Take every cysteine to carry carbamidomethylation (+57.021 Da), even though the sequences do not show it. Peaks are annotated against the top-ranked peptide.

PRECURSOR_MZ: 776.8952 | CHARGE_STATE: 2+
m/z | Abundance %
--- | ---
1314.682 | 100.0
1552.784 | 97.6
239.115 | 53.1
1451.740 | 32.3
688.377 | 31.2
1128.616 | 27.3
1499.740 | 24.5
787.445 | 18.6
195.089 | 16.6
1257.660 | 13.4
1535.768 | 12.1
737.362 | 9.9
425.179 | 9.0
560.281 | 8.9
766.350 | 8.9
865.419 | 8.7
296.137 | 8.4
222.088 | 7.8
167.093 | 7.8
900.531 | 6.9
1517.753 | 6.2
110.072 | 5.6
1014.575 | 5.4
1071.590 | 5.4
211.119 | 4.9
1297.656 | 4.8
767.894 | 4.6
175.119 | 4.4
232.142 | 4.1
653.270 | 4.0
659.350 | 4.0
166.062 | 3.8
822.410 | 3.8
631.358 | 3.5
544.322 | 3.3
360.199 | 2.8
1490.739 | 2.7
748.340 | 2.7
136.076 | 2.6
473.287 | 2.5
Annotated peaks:
y1 +R: 175.12
y2 +G: 232.14
y3 +Q: 360.20
y4 +L: 473.29
y5 +A: 544.32
y6 +S: 631.36
y7 +G: 688.38
y8 +V: 787.45
y9 +L: 900.53
y10 +N: 1014.58
y11 +G: 1071.59
y12 +G: 1128.62
y13 +E: 1257.66
y14 +G: 1314.68
y15 +H: 1451.74
b2 +TH: 239.12
b3 +G: 296.14
b4 +E: 425.18
b7 +GGN: 653.27
b8 +L: 766.35
b9 +V: 865.42
y14-NH3: 1297.66
b8-H2O: 748.34
a2: 211.12
parent-H2O²⁺: 767.89
parent: 1552.78
int. HG-CO: 167.09
int. HG: 195.09
H immonium: 110.07
Match: THGEGGNLVGSALQGR (confidence 99%)
PTMs: none
Formula: C63H105N23O23
Mass error: +0.3 ppm
Protein match: Orotate phosphoribosyltransferase (pyrE, A0A4Q2E6J4)
Position in protein: 104-119
Neutral mass: 1551.776 Da
Order not shown by the fragments: none

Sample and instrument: The sample was sourced from Enterobacter cloacae. Sample conditions: strain: ATCC 23355; material: cell lysate; extract: streptavidin enrichment of click-labelled proteins. Protease: trypsin. Which instrument? Q Exactive Plus. Charge deconvolution was applied to those fragments whose charge was readable.